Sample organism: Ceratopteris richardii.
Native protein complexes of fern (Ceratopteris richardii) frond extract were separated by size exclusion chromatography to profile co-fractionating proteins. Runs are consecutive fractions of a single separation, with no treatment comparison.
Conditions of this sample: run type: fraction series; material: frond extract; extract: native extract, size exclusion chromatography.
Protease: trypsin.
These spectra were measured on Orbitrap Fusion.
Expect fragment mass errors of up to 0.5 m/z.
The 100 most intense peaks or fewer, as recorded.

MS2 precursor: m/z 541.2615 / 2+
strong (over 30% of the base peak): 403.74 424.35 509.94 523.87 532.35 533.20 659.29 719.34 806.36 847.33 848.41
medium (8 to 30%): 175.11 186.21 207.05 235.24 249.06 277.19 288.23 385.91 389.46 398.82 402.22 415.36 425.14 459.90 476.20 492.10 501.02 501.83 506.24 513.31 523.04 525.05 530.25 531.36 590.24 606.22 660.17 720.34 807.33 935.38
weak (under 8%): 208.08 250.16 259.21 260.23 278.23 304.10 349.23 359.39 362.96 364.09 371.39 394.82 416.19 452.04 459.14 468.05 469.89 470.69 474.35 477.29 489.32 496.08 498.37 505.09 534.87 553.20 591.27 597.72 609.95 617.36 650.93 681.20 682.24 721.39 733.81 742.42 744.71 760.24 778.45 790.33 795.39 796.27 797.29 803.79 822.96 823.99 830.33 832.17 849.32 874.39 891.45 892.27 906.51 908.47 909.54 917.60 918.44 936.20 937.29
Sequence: SFQENSEIK
Probability correct: 99%
Calculated mass: 1080.5088 Da
Mass error: -0.3 ppm
Bond coverage: 6 of 8
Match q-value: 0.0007
Precursor neutral mass: 1080.508 Da
Explained peaks: 207.05 (a2+) | 260.23 (y2+) | 424.35 (y7++) | 476.20 (y4+) | 492.10 (b4+) | 532.35 (parent-H2O++) | 533.20 (parent-NH3++) | 590.24 (y5+) | 591.27 (y5+ 13C) | 606.22 (b5+) | 719.34 (y6+) | 720.34 (y6+ 13C) | 830.33 (y7-NH3+) | 847.33 (y7+) | 935.38 (b8+) | 936.20 (b8+ 13C)